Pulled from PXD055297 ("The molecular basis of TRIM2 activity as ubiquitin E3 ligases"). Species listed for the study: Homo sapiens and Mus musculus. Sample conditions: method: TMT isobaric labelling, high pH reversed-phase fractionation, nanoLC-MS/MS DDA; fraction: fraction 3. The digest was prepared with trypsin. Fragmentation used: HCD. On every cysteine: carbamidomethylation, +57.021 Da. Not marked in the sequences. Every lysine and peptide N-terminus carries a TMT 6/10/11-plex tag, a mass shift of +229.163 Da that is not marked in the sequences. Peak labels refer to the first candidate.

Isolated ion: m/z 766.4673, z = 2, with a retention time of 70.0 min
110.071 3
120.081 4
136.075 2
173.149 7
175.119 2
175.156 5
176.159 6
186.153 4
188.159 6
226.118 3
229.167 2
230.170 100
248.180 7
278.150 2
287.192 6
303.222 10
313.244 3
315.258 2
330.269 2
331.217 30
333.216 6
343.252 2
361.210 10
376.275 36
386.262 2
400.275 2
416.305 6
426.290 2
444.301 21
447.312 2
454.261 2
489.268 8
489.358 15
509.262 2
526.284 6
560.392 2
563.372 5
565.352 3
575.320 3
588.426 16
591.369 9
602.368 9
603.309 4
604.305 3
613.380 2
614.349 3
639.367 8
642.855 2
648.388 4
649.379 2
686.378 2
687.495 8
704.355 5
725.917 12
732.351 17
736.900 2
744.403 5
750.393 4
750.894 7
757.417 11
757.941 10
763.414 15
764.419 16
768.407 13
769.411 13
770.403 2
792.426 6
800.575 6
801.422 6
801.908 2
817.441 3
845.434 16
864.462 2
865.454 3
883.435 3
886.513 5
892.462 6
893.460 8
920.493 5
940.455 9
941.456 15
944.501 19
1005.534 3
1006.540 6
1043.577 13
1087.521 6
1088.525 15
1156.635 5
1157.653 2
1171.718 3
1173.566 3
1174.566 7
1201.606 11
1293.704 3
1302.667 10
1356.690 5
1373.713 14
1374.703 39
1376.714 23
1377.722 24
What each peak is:
m/z 230.170: tag ion
m/z 333.216: a1
m/z 361.210: b1
m/z 376.275: y1
m/z 489.268: b2
m/z 489.358: y2
m/z 575.320: a3
m/z 588.426: y3
m/z 603.309: b3
m/z 687.495: y4
m/z 704.355: a4
m/z 732.351: b4
m/z 800.575: y5
m/z 817.441: a5
m/z 845.434: b5
m/z 944.501: b6
m/z 1043.577: b7
m/z 1171.718: y8
Plausible peptides: {"MQNELVVLK": "99%"}
Modified residues: only the fixed ones
Elemental formula: C63[13C]8H124N14[15N]2O18S
Theoretical neutral mass: 1530.9209 Da
Matched intensity: 34%
Bond coverage: 8 of 8
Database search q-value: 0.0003
Source protein: Inhibitor of nuclear factor kappa-B kinase-interacting protein (Ikbip, Q9DBZ1)
Residues: 334-342
Species: Mus musculus
Residues whose order the peaks leave open: none